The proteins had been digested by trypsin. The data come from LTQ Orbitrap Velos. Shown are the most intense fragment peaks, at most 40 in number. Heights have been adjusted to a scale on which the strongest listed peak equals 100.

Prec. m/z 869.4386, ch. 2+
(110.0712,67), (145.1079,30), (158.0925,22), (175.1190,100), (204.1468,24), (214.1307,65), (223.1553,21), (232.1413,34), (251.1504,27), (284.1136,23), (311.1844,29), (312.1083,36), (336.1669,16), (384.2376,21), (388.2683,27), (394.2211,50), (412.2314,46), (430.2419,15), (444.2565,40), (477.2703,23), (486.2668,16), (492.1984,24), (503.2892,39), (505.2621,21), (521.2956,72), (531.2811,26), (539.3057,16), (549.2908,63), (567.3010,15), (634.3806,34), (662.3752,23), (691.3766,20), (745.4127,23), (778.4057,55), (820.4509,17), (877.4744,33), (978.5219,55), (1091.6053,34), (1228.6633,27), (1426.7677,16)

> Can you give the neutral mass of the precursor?
Multiplying (m/z − 1.00728) by 2 gives a neutral mass of 1736.863 Da.

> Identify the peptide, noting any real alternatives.
[iTRAQ4plex]-S[Phospho]PTHLTVSSTNTLR (high, 99%)

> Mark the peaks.
y1 +R (175.1190), y4 +NTL (503.2892), y6 +ST (691.3766), y7 +S (778.4057), y8 +V (877.4744), y9 +T (978.5219), y10 +L (1091.6053), y11 +H (1228.6633), y13 +PT (1426.7677), b1 +[iTRAQ4plex]-S[Phospho] (312.1083), y1-17 (158.0925), y4-17 (486.2668), b2-98 (311.1844), b3-98 (412.2314), b3-18 (492.1984), b4-98 (549.2908), b5-98 (662.3752), a1 (284.1136), parent-98^2 (820.4509), HL-28 internal (223.1553), HL internal (251.1504), PTH internal (336.1669), imm. H (110.0712), cleaved tag (145.1079)

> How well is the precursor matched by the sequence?
Compared with the calculated m/z (869.4363), the error amounts to +2.7 ppm.

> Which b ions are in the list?
b1.

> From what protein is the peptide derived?
Probable JmjC domain-containing histone demethylation protein 2C (JMJD1C, Q15652), residues 1185 to 1198.

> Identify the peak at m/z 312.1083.
The signal at m/z 312.1083 corresponds to b1, namely the first residue (S), charge 1+.